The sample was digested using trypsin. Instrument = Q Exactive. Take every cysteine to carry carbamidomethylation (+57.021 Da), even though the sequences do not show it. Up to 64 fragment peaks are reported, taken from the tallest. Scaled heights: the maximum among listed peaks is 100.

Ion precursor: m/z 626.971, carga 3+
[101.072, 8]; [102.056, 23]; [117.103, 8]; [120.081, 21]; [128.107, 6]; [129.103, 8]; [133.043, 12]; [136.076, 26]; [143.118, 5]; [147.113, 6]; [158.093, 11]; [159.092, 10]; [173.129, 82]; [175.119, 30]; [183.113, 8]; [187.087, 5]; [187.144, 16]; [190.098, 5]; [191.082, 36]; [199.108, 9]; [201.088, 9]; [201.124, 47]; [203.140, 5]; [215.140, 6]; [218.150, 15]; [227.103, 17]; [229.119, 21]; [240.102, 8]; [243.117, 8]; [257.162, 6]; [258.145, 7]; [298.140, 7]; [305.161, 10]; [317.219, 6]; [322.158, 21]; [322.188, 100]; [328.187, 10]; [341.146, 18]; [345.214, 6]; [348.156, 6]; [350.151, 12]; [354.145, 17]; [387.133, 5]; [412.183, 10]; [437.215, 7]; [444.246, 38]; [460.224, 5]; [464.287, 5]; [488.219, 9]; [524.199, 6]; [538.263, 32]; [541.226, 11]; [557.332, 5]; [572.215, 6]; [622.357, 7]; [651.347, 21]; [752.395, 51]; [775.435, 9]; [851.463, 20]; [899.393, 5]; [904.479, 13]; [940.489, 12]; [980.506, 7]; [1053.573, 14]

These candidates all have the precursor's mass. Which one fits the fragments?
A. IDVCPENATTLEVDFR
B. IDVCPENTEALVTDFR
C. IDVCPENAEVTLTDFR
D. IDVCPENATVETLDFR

Choose C, IDVCPENAEVTLTDFR. b and y ions matched: 8 for A, 7 for B, 12 for C and 9 for D.

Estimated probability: 99%
Annotation: imm E = 102.056, imm F = 120.081, imm C(cam) = 133.043, y1-NH3 = 158.093, y1 = 175.119, int(TL-CO) = 187.144, int(PE-CO) = 199.108, int(AE) = 201.088, a2 = 201.124, int(TL) = 215.140, int(PE) = 227.103, b2 = 229.119, y2-NH3 = 305.161, y2 = 322.188, b3 = 328.187, int(PEN) = 341.146, int(CPE) = 387.133, int(PENA) = 412.183, y3 = 437.215, a4 = 460.224, b4 = 488.219, y4 = 538.263, int(PENAE) = 541.226, y5 = 651.347, y6 = 752.395, y7 = 851.463, b8 = 899.393, y8 = 980.506
Likely co-fragmented peptide: TVLGNFSAFVAK, charge 2, m/z 627.35; its peaks: y1 = 147.113, y2 = 218.150, y3 = 317.219, y4 = 464.287, y6 = 622.357, y9 = 940.489, y10 = 1053.573